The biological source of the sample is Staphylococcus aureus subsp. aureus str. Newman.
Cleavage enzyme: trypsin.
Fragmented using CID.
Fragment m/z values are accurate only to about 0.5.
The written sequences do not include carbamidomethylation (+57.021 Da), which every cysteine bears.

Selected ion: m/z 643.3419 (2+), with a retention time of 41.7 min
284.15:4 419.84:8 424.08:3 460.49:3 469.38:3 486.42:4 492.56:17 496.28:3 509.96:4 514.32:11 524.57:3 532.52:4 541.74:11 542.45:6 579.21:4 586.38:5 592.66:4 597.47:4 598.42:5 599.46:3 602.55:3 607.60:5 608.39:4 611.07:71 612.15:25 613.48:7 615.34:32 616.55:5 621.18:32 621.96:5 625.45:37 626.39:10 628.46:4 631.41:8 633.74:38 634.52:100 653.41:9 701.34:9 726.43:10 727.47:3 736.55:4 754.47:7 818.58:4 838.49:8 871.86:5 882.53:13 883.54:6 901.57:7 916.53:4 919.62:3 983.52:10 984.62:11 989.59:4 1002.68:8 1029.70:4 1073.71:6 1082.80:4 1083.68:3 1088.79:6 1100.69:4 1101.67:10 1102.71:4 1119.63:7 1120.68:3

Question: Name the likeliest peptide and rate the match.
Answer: R[Label:13C(6)15N(4)]GGGVSETFTVR[Label:13C(6)15N(4)]
P(correct): 99%
Lower-ranked matches: none

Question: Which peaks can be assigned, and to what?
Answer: 634.52 (p-H2O++); 625.45 (a(7)); 984.62 (b(10)-H2O); 514.32 (y(4)-H2O); 726.43 (a(8)); 1101.67 (b(11)); 653.41 (b(7)); 1002.68 (b(10)); 1119.63 (y(11)); 901.57 (b(9)); 754.47 (b(8)); 1073.71 (a(11)); 736.55 (b(8)-H2O); 1120.68 (y(11) isotope)